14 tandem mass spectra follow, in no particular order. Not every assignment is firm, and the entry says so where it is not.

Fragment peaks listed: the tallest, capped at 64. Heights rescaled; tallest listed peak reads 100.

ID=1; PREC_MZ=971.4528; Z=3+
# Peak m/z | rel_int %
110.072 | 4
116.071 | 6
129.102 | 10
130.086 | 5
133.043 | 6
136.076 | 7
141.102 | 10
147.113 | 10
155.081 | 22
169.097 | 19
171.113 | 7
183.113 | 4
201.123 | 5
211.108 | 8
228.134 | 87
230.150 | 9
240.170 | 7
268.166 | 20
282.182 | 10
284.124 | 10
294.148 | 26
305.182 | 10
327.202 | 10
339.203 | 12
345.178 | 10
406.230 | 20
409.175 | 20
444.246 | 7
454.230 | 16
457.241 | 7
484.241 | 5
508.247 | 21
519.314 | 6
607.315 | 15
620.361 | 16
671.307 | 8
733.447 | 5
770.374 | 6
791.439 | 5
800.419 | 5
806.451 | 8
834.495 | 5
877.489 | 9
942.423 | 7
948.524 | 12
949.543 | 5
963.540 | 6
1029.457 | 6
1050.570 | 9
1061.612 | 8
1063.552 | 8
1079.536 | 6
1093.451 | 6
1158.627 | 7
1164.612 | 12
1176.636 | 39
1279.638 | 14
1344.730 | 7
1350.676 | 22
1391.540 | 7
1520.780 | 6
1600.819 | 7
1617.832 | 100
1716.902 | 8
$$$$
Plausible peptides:
1. IGSQAIVHAALDPALSDC(cam)SGDYYVDM(ox)K (0.99)
Monoisotopic mass: 2911.3368 Da
Error: -0.1 ppm
Bonds covered: 14 of 26
Species: Spodoptera frugiperda
Fragment annotation: 110.072 = immonium H; 129.102 = y1-H2O; 130.086 = y1-NH3; 133.043 = immonium C(cam); 136.076 = immonium Y; 147.113 = y1; 171.113 = b2; 230.150 = a3; 282.182 = int(PAL); 284.124 = int(DPA); 294.148 = y2; 345.178 = y3-CH4SO; 409.175 = y3; 444.246 = y4-CH4SO; 457.241 = b5; 484.241 = int(PALSD); 508.247 = y4; 671.307 = y5; 770.374 = y6-CH4SO; 806.451 = b8; 877.489 = b9; 942.423 = y8-CH4SO; 948.524 = b10; 1029.457 = y9-CH4SO; 1061.612 = b11; 1093.451 = y9; 1158.627 = b12-H2O; 1176.636 = b12; 1344.730 = b14; 1391.540 = y12-CH4SO

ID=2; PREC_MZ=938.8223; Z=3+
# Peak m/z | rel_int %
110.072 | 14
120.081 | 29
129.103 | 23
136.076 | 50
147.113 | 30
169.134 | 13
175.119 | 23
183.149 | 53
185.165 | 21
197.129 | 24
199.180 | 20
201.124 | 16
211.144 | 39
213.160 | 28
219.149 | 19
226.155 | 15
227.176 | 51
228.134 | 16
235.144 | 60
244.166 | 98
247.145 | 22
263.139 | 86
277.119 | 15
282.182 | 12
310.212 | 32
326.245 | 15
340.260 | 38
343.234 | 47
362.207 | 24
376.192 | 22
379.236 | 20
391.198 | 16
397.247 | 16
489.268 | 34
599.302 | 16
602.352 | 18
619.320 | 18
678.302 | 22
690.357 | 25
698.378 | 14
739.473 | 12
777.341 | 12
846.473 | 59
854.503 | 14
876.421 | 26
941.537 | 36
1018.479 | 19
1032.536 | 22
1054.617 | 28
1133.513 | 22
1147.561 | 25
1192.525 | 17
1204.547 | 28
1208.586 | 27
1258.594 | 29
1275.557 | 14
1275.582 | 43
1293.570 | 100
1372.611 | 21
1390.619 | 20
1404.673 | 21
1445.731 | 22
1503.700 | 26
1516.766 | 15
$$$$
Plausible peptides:
1. HLGPDVAGESNDTPIVSAISDSPVIVPK (0.99)
Monoisotopic mass: 2813.4447 Da
Error: +0.1 ppm
Bonds covered: 14 of 27
Fragment annotation: 110.072 = immonium H; 129.103 = y1-H2O; 147.113 = y1; 226.155 = y2-H2O; 228.134 = int(VAG); 244.166 = y2; 310.212 = int(PIV); 343.234 = y3; 397.247 = int(PIVS); 619.320 = b6; 690.357 = b7; 739.473 = y7; 854.503 = y8; 876.421 = b9; 941.537 = y9; 1054.617 = y10; 1192.525 = b12; 1275.557 = b13-H2O; 1293.570 = b13; 1372.611 = b14-H2O; 1390.619 = b14; 1503.700 = b15

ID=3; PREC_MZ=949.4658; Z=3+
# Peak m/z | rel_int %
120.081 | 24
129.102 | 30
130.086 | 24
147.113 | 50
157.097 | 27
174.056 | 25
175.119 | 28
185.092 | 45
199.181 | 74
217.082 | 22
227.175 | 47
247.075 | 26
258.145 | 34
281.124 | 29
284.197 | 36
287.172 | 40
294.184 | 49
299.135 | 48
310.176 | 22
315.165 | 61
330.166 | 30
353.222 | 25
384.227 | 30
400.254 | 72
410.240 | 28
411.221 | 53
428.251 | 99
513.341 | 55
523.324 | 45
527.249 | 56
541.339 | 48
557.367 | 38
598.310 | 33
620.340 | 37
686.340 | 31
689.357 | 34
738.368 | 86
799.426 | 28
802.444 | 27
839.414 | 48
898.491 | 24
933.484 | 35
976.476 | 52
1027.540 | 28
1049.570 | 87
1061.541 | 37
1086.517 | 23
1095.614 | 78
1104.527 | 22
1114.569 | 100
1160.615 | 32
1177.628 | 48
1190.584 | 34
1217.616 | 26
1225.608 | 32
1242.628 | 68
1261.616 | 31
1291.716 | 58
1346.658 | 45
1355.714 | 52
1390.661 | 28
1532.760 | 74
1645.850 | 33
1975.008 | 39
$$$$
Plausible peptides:
1. MDPSNLDVSEIISVEIQHTPTETYK (0.99)
Monoisotopic mass: 2845.3692 Da
Error: +2.3 ppm
Bonds covered: 13 of 24
Fragment annotation: 129.102 = y1-H2O; 130.086 = y1-NH3; 147.113 = y1; 247.075 = b2; 281.124 = int(PSN-H2O); 299.135 = int(PSN); 310.176 = y2; 315.165 = int(SNL); 330.166 = int(SEI); 411.221 = y3; 527.249 = int(PSNLD); 738.368 = y6; 839.414 = y7; 976.476 = y8; 1086.517 = y9-H2O; 1104.527 = y9; 1217.616 = y10; 1346.658 = y11; 1532.760 = y13; 1645.850 = y14; 1975.008 = y17

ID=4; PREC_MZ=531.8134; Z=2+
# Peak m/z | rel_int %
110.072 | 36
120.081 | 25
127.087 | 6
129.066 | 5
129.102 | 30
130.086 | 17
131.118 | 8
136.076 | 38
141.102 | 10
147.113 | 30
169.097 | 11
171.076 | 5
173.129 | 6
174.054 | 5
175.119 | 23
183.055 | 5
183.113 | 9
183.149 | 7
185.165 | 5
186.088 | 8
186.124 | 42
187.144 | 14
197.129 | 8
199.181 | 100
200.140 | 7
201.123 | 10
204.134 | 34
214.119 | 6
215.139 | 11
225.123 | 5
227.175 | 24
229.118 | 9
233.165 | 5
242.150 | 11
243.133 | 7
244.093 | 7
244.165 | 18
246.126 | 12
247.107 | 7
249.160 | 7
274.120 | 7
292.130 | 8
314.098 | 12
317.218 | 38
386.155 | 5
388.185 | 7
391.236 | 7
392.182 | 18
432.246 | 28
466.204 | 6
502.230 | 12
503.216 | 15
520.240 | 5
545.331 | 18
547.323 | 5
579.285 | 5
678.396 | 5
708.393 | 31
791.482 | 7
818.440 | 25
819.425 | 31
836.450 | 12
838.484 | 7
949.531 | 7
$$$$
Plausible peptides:
1. LLQYLDLGK (0.99)
Monoisotopic mass: 1061.6121 Da
Error: +0.1 ppm
Bonds covered: 8 of 8
Fragment annotation: 129.102 = y1-H2O; 130.086 = y1-NH3; 136.076 = immonium Y; 147.113 = y1; 186.124 = y2-H2O; 199.181 = a2; 201.123 = int(LD-CO); 204.134 = y2; 227.175 = b2; 229.118 = int(LD); 242.150 = int(LQ); 292.130 = int(QY); 317.218 = y3; 392.182 = int(YLD); 432.246 = y4; 520.240 = int(QYLD); 545.331 = y5; 708.393 = y6; 818.440 = y7-H2O; 819.425 = y7-NH3; 836.450 = y7; 949.531 = y8

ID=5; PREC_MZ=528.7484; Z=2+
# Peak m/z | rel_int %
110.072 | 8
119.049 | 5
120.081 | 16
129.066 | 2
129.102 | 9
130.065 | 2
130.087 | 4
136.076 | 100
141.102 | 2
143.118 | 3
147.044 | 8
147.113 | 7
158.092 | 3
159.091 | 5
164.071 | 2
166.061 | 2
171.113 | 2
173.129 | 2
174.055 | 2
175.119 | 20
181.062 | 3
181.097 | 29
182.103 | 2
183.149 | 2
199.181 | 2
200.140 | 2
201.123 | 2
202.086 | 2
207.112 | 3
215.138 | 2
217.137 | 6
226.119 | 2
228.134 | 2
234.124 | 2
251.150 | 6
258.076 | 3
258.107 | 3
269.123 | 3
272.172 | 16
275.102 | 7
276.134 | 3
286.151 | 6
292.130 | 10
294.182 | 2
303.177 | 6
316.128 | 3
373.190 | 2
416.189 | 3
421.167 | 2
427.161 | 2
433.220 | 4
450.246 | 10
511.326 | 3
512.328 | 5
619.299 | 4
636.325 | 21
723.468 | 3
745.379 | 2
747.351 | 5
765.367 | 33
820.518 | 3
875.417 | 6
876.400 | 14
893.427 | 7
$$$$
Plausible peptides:
1. YQEWFQR (0.95)
Monoisotopic mass: 1055.4825 Da
Error: -0.2 ppm
Bonds covered: 6 of 6
Fragment annotation: 120.081 = immonium F; 136.076 = immonium Y; 158.092 = y1-NH3; 159.091 = immonium W; 175.119 = y1; 258.107 = int(QE); 275.102 = b2-NH3; 276.134 = int(FQ); 286.151 = y2-NH3; 292.130 = b2; 303.177 = y2; 316.128 = int(EW); 421.167 = b3; 433.220 = y3-NH3; 450.246 = y3; 619.299 = y4-NH3; 636.325 = y4; 747.351 = y5-H2O; 765.367 = y5; 875.417 = y6-H2O; 876.400 = y6-NH3; 893.427 = y6

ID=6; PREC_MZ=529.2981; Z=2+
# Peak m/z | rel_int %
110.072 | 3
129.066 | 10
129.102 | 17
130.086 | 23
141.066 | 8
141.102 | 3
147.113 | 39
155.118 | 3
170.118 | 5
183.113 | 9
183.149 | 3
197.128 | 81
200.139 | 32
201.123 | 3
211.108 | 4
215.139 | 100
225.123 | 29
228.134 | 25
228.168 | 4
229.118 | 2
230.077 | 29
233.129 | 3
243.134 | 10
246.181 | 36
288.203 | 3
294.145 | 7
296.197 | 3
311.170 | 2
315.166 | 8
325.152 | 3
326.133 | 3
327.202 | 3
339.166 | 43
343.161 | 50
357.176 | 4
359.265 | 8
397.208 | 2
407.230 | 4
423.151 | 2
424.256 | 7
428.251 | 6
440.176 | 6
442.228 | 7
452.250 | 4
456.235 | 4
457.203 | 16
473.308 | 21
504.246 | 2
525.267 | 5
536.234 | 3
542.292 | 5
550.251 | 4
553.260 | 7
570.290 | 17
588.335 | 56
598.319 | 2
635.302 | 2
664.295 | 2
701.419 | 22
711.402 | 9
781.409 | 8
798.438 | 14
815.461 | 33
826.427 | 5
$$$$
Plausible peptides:
1. ELNIDNIVK (0.99)
Monoisotopic mass: 1056.5815 Da
Error: +0.1 ppm
Bonds covered: 7 of 8
Fragment annotation: 129.102 = y1-H2O; 130.086 = y1-NH3; 147.113 = y1; 200.139 = int(LN-CO); 201.123 = int(ID-CO); 215.139 = a2; 225.123 = b2-H2O; 228.134 = int(LN); 228.168 = y2-H2O; 229.118 = int(ID); 230.077 = int(DN); 243.134 = b2; 246.181 = y2; 327.202 = int(NIV); 339.166 = b3-H2O; 343.161 = int(NID); 357.176 = b3; 359.265 = y3; 442.228 = int(DNIV); 452.250 = b4-H2O; 457.203 = int(NIDN); 473.308 = y4; 588.335 = y5; 701.419 = y6; 798.438 = y7-NH3; 815.461 = y7

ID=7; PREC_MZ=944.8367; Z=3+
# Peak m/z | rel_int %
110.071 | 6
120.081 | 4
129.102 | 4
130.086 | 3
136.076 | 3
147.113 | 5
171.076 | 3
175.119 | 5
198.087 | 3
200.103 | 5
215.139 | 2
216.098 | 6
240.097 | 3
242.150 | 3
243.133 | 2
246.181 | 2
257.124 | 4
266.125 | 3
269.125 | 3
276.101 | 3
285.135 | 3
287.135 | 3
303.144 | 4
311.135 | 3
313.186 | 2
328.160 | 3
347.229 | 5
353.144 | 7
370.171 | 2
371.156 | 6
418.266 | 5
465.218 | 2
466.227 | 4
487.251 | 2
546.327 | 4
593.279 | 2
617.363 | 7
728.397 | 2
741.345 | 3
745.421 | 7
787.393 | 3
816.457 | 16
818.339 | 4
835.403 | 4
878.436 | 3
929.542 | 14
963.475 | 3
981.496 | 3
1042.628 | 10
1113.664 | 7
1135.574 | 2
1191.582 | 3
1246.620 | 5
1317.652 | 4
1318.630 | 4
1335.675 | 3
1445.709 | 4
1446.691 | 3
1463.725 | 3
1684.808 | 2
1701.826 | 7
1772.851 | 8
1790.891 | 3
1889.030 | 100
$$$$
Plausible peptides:
1. QSATLQELQHQAQQQALLAQAQATVK (0.99)
Monoisotopic mass: 2831.4890 Da
Error: -0.2 ppm
Bonds covered: 15 of 25
Fragment annotation: 110.071 = immonium H; 129.102 = y1-H2O; 130.086 = y1-NH3; 147.113 = y1; 198.087 = b2-H2O; 200.103 = int(QA); 215.139 = int(TL); 216.098 = b2; 242.150 = int(LQ); 243.133 = int(EL); 246.181 = y2; 257.124 = int(QQ); 266.125 = int(QH); 269.125 = b3-H2O; 287.135 = b3; 313.186 = int(QAL); 328.160 = int(QAQ); 347.229 = y3; 370.171 = b4-H2O; 371.156 = b4-NH3; 418.266 = y4; 465.218 = int(QHQA); 546.327 = y5; 617.363 = y6; 728.397 = y7-NH3; 741.345 = b7-NH3; 745.421 = y7; 787.393 = b14-H2O^2+; 816.457 = y8; 929.542 = y9; 981.496 = b9-H2O; 1042.628 = y10; 1113.664 = y11; 1135.574 = b21-NH3^2+; 1246.620 = b11-H2O; 1317.652 = b12-H2O; 1318.630 = b12-NH3; 1335.675 = b12; 1445.709 = b13-H2O; 1446.691 = b13-NH3; 1463.725 = b13; 1701.826 = b15-H2O; 1790.891 = b16

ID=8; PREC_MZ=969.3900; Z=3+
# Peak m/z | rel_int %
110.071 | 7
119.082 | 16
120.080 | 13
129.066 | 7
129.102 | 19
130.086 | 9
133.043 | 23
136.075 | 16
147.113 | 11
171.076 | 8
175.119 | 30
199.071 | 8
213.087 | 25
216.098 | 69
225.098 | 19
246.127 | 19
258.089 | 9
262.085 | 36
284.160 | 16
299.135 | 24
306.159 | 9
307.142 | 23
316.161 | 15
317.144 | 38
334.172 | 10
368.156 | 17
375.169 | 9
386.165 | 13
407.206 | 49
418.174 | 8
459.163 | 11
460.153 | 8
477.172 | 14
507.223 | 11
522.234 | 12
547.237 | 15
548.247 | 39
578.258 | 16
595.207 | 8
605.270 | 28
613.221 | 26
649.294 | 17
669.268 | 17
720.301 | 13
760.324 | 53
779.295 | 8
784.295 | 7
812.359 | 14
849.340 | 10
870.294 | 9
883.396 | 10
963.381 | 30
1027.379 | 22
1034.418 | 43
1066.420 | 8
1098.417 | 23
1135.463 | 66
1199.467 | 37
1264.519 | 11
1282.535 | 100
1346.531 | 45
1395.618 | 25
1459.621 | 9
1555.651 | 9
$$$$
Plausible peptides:
1. SHTGDDPC(cam)ITC(cam)PDYSESTAYAAAEC(cam)K (0.90)
Monoisotopic mass: 2905.1477 Da
Error: +0.2 ppm
Bonds covered: 9 of 25
Fragment annotation: 110.071 = immonium H; 129.102 = y1-H2O; 130.086 = y1-NH3; 133.043 = immonium C(cam); 136.075 = immonium Y; 147.113 = y1; 225.098 = b2; 307.142 = y2; 418.174 = y3-H2O; 507.223 = y4; 578.258 = y5; 595.207 = b6-H2O; 613.221 = b6; 649.294 = y6; 812.359 = y7; 883.396 = y8; 963.381 = precursor-H2O^3+; 1066.420 = b10-H2O

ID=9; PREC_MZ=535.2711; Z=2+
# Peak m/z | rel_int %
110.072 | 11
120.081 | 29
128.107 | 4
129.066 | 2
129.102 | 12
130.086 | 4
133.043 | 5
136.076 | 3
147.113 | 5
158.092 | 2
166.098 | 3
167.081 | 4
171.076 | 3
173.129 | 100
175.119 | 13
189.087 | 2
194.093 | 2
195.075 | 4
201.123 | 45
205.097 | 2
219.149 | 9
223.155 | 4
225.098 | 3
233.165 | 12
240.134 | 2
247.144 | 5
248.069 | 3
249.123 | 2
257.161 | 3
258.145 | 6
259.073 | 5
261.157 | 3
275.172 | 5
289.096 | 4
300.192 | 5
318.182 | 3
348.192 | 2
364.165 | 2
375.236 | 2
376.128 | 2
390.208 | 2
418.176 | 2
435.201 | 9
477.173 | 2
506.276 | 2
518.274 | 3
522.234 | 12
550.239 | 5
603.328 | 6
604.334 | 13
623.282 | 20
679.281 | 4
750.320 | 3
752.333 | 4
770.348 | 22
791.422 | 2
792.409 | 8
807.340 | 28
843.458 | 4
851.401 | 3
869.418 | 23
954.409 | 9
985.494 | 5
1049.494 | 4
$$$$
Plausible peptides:
1. TVVFTSC(cam)QK (0.99)
Monoisotopic mass: 1068.5274 Da
Error: +0.2 ppm
Bonds covered: 7 of 8
Species: Spodoptera frugiperda
Fragment annotation: 120.081 = immonium F; 129.102 = y1-H2O; 130.086 = y1-NH3; 133.043 = immonium C(cam); 147.113 = y1; 171.076 = int(TS-H2O); 173.129 = a2; 189.087 = int(TS); 201.123 = b2; 219.149 = int(VF-CO); 247.144 = int(VF); 248.069 = int(SC(cam)); 249.123 = int(FT); 257.161 = y2-H2O; 258.145 = y2-NH3; 275.172 = y2; 289.096 = int(C(cam)Q); 300.192 = b3; 348.192 = int(VFT); 376.128 = int(SC(cam)Q); 418.176 = y3-NH3; 435.201 = y3; 477.173 = int(TSC(cam)Q); 522.234 = y4; 623.282 = y5; 752.333 = y6-H2O; 770.348 = y6; 851.401 = y7-H2O; 869.418 = y7

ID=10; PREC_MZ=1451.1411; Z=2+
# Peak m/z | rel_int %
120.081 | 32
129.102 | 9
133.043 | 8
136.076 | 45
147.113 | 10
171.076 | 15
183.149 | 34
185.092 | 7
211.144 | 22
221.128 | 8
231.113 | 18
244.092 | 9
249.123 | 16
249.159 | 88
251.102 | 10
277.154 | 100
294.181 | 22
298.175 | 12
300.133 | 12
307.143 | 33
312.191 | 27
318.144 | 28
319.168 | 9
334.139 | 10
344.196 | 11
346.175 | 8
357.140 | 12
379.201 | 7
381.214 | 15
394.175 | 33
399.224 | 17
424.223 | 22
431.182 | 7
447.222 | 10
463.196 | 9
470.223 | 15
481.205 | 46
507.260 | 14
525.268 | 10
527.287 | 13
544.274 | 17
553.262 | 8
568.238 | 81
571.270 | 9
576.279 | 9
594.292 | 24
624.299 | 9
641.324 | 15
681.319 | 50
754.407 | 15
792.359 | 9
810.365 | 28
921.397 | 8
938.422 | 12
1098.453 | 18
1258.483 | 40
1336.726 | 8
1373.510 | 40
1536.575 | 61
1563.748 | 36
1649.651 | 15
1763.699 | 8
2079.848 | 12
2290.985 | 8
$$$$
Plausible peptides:
1. YIFTSPITSQNIYDC(cam)C(cam)QELSSSC(cam)K (0.99)
Monoisotopic mass: 2900.2667 Da
Error: +0.3 ppm
Bonds covered: 18 of 23
Fragment annotation: 120.081 = immonium F; 129.102 = y1-H2O; 133.043 = immonium C(cam); 136.076 = immonium Y; 147.113 = y1; 183.149 = int(PI-CO); 185.092 = int(SP); 211.144 = int(PI); 221.128 = int(FT-CO); 231.113 = int(FT-H2O); 249.123 = int(FT); 249.159 = a2; 277.154 = b2; 294.181 = int(PIT-H2O); 298.175 = int(SPI); 307.143 = y2; 312.191 = int(PIT); 394.175 = y3; 399.224 = int(TSPI); 424.223 = b3; 463.196 = y4-H2O; 481.205 = y4; 507.260 = b4-H2O; 525.268 = b4; 568.238 = y5; 594.292 = b5-H2O; 641.324 = int(PITSQN); 681.319 = y6; 792.359 = y7-H2O; 810.365 = y7; 921.397 = y8-NH3; 938.422 = y8; 1098.453 = y9; 1258.483 = y10; 1373.510 = y11; 1536.575 = y12; 1649.651 = y13; 1763.699 = y14; 2079.848 = y17

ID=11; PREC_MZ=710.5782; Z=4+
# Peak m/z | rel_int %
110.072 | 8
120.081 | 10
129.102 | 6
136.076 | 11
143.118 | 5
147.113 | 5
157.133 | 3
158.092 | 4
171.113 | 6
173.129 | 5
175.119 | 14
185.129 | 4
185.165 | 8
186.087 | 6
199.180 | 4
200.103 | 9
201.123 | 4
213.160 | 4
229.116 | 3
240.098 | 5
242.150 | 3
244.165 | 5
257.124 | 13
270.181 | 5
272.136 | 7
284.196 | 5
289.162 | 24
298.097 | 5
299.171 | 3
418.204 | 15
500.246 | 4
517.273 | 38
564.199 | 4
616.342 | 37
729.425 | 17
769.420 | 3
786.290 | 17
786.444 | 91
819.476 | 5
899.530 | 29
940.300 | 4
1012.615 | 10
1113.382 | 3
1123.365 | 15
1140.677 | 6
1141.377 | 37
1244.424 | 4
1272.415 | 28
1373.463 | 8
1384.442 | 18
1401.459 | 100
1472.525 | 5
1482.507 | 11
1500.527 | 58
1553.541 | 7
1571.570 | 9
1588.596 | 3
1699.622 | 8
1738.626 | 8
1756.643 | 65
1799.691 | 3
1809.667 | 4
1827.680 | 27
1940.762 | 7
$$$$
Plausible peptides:
1. HC(cam)HEESC(cam)SNMEVAQGALLGLVVENR (0.99)
Monoisotopic mass: 2838.2847 Da
Error: -0.4 ppm
Bonds covered: 19 of 24
Fragment annotation: 110.072 = immonium H; 143.118 = int(VA-CO); 157.133 = int(AL-CO); 158.092 = y1-NH3; 171.113 = int(VA); 175.119 = y1; 185.129 = int(AL); 185.165 = int(LV-CO); 186.087 = int(QG); 200.103 = int(AQ); 213.160 = int(LV); 242.150 = int(GAL); 257.124 = int(AQG); 270.181 = int(GLV); 272.136 = y2-NH3; 284.196 = int(LLG); 289.162 = y2; 298.097 = b2; 299.171 = int(VAQ); 418.204 = y3; 500.246 = y4-NH3; 517.273 = y4; 564.199 = b4; 616.342 = y5; 729.425 = y6; 769.420 = y7-NH3; 786.290 = b13^2+; 786.444 = y7; 899.530 = y8; 940.300 = b7; 1012.615 = y9; 1113.382 = a9; 1123.365 = b9-H2O; 1140.677 = y11; 1141.377 = b9; 1244.424 = a10; 1272.415 = b10; 1373.463 = a11; 1384.442 = b11-NH3; 1401.459 = b11; 1472.525 = a12; 1482.507 = b12-H2O; 1500.527 = b12; 1553.541 = b13-H2O; 1571.570 = b13; 1699.622 = b14; 1738.626 = b15-H2O; 1756.643 = b15; 1799.691 = a16; 1809.667 = b16-H2O; 1827.680 = b16; 1940.762 = b17

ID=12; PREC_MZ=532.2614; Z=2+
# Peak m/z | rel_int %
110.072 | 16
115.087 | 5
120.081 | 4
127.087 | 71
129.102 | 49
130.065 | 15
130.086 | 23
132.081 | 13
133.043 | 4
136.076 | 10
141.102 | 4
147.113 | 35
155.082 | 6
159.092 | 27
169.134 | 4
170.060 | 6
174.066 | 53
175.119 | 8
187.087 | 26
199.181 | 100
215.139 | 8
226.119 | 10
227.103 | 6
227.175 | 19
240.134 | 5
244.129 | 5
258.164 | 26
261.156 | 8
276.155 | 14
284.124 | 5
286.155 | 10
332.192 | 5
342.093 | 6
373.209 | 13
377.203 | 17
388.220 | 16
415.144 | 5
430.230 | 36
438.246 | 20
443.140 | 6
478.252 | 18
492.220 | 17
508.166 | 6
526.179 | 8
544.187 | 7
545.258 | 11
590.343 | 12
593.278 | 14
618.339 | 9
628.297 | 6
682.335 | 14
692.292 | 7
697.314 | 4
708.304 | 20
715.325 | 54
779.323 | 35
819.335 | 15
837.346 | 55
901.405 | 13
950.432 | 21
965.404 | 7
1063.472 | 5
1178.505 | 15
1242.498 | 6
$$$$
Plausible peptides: unidentified

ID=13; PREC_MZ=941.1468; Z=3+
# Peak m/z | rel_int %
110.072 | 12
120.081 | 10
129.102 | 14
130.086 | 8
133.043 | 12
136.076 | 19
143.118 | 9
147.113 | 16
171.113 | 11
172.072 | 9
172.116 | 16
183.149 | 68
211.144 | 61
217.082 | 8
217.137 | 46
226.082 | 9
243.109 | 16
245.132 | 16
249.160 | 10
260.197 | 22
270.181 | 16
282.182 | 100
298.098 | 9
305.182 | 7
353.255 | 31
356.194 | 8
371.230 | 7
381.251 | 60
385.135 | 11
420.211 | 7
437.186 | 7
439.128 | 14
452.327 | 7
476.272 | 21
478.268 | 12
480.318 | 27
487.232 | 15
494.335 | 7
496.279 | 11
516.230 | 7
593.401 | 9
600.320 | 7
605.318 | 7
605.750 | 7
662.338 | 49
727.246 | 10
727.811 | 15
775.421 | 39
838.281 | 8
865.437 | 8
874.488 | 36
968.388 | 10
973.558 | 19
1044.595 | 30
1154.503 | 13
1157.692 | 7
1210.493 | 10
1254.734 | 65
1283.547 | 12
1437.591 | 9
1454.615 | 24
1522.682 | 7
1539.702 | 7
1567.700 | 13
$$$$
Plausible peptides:
1. MLNQLQHC(cam)EENGIPLAVVLGESELK (0.99)
Monoisotopic mass: 2820.4150 Da
Error: +1.3 ppm
Bonds covered: 17 of 24
Fragment annotation: 110.072 = immonium H; 129.102 = y1-H2O; 130.086 = y1-NH3; 133.043 = immonium C(cam); 143.118 = int(GI-CO); 147.113 = y1; 171.113 = int(GI); 172.072 = int(NG); 183.149 = int(IP-CO); 211.144 = int(IP); 217.082 = int(ES); 217.137 = a2; 243.109 = int(NQ); 245.132 = b2; 260.197 = y2; 270.181 = int(AVV); 282.182 = int(PLA); 298.098 = int(HC(cam)); 356.194 = int(LNQ); 371.230 = y3-H2O; 381.251 = int(GIPL); 476.272 = y4; 480.318 = int(PLAVV); 487.232 = b4; 593.401 = int(PLAVVL); 600.320 = b5; 605.318 = y5; 662.338 = y6; 727.811 = b12^2+; 775.421 = y7; 865.437 = b7; 874.488 = y8; 973.558 = y9; 1044.595 = y10; 1154.503 = b9; 1254.734 = y12; 1283.547 = b10; 1437.591 = b12-NH3; 1454.615 = b12; 1539.702 = a13; 1567.700 = b13

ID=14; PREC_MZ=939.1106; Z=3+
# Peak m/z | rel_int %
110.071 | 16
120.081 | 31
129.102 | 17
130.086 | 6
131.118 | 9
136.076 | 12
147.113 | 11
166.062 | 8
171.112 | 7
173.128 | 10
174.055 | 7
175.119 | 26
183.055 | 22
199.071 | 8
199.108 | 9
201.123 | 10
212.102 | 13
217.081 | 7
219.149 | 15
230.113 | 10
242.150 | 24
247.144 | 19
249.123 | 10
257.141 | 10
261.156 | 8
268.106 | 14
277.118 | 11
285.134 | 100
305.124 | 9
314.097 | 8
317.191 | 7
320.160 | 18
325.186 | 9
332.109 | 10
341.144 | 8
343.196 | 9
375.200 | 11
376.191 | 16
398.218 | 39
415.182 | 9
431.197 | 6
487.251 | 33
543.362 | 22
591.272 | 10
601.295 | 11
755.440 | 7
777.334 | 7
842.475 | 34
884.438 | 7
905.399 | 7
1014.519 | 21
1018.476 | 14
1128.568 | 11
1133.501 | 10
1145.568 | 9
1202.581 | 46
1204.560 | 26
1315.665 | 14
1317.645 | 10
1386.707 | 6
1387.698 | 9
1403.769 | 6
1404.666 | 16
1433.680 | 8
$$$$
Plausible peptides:
1. FHIPTSELAGDMDAVEAFHQQVMNK (0.60)
Fragment annotation: 110.071 = immonium H; 120.081 = immonium F; 129.102 = y1-H2O; 130.086 = y1-NH3; 147.113 = y1; 242.150 = int(LAG); 257.141 = a2; 261.156 = y2; 285.134 = b2; 398.218 = b3; 415.182 = int(PTSE); 884.438 = y7

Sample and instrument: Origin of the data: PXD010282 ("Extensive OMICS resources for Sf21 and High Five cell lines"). The study covers Spodoptera frugiperda and Trichoplusia ni. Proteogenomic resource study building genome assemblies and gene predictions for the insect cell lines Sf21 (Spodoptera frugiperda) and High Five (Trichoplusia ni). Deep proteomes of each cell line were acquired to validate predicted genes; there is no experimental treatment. Peptides were produced with trypsin as the protease. Fragment peaks have been charge-reduced to 1+ wherever their charge could be determined.